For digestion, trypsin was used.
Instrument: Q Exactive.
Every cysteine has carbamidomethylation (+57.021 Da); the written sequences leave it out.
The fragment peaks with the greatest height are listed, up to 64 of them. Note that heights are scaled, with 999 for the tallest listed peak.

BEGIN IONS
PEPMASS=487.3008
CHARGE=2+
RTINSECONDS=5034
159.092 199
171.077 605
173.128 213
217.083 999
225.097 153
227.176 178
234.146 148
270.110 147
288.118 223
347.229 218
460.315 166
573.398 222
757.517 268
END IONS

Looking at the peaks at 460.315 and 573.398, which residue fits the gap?
Delta = 113.083; match: leucine or isoleucine (L/I) (residue mass 113.084).

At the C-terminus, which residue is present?
Lysine, i.e. K.

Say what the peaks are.
217.083 = b_2; 227.176 = LL internal; 270.110 = b_3-H2O; 288.118 = b_3; 347.229 = y_3; 460.315 = y_4; 573.398 = y_5; 757.517 = y_7

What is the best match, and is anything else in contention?
TDALLLSIK, high, 99%

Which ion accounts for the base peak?
For m/z 217.083, the assignment is b_2: the first 2 residues (TD), charge 1+.